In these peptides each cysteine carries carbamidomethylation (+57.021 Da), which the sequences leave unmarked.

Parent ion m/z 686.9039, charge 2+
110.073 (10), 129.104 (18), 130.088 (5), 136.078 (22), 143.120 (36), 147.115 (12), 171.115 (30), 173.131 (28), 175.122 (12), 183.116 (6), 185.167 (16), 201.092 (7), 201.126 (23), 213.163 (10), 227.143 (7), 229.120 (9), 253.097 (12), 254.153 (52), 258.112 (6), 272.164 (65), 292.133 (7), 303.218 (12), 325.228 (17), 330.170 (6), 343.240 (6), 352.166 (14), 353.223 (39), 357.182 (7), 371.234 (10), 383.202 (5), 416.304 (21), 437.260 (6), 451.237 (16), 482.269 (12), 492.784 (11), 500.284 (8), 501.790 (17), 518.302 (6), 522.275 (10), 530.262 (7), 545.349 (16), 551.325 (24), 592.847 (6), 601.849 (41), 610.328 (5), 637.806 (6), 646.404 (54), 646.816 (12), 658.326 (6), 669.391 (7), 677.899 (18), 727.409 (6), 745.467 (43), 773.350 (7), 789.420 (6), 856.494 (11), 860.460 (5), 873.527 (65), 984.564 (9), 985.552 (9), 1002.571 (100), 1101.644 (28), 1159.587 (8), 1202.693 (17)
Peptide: GLTVEQVTELRK (high, 99%)
PTMs: none | Chemical formula: C59H105N17O20 | Theoretical neutral mass: 1371.7722 Da | Precursor error: +15.3 ppm | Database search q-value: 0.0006 | Precursor neutral mass: 1371.793 Da
Peak identities:
110.073 10 n/a
129.104 18 y1-H2O
130.088 5 y1-NH3
136.078 22 n/a
143.120 36 a2
147.115 12 y1
171.115 30 b2
173.131 28 internal TV-CO
175.122 12 n/a
183.116 6 internal TV-H2O
185.167 16 n/a
201.092 7 n/a
201.126 23 internal TV
213.163 10 n/a
227.143 7 n/a
229.120 9 internal VE
253.097 12 n/a
254.153 52 b3-H2O
258.112 6 internal EQ
272.164 65 b3
292.133 7 n/a
303.218 12 y2
325.228 17 n/a
330.170 6 internal TVE
343.240 6 a4
352.166 14 n/a
353.223 39 b4-H2O
357.182 7 internal VEQ
371.234 10 b4
383.202 5 n/a
416.304 21 y3
437.260 6 n/a
451.237 16 n/a
482.269 12 b5-H2O
492.784 11 y8-H2O++
500.284 8 b5
501.790 17 y8++
518.302 6 n/a
522.275 10 n/a
530.262 7 n/a
545.349 16 y4
551.325 24 y9++
592.847 6 y10-H2O++
601.849 41 y10++
610.328 5 b6-H2O
637.806 6 n/a
646.404 54 y5
646.816 12 n/a
658.326 6 n/a
669.391 7 n/a
677.899 18 p-H2O++
727.409 6 b7
745.467 43 y6
773.350 7 n/a
789.420 6 n/a
856.494 11 y7-NH3
860.460 5 n/a
873.527 65 y7
984.564 9 y8-H2O
985.552 9 y8-NH3
1002.571 100 y8
1101.644 28 y9
1159.587 8 n/a
1202.693 17 y10

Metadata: Recorded for this sample: material: bacterial cells; medium: meat simulation medium; time: exponential growth phase. The proteins had been digested by trypsin. MS/MS on Q Exactive HF-X, fragmentation by HCD.